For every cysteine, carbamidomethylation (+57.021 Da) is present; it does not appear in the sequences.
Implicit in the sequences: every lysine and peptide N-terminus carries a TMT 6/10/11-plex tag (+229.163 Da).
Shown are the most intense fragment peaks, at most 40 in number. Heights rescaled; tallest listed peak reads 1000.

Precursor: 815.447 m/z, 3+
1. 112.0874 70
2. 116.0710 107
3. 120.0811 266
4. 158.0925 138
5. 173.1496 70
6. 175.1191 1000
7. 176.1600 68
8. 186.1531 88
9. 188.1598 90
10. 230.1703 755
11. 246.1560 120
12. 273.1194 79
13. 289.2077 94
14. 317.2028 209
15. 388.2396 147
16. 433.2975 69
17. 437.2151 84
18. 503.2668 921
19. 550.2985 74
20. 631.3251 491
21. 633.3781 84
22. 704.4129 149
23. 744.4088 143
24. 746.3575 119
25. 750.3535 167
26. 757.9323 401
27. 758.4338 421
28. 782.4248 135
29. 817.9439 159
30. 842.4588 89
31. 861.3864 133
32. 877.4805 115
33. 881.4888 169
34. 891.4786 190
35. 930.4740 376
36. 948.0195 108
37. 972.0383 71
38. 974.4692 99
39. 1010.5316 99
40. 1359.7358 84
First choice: SADQIADFKEAFLLFDR 99%
Modifications: only the fixed ones | Matched intensity: 80% | Bonds covered: 13 of 16 | Cleavage: one end was not made by the enzyme
Annotation: 175.1191 y_1 +R, 437.2151 y_3 +FD, 550.2985 y_4 +L, 881.4888 y_7 +AFL, 1010.5316 y_8 +E, 757.9323 y_10 2+ +FK, 317.2028 b_1 +S, 388.2396 b_2 +A, 503.2668 b_3 +D, 631.3251 b_4 +Q, 744.4088 b_5 +I, 930.4740 b_7 +AD, 782.4248 b_10 2+ +FKE, 817.9439 b_11 2+ +A, 891.4786 b_12 2+ +F, 948.0195 b_13 2+ +L, 158.0925 y_1-NH3, 273.1194 y_2-NH3, 842.4588 y_12-NH3 2+, 289.2077 a_1, 112.0874 imm. R-NH3, 120.0811 imm. F, 230.1703 whole tag, 758.4338 y_10 2+ M+1

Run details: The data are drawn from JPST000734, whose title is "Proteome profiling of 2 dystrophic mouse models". Organism: Mus musculus. The protease used was trypsin. Instrument used: Q Exactive. Fragmentation used: HCD.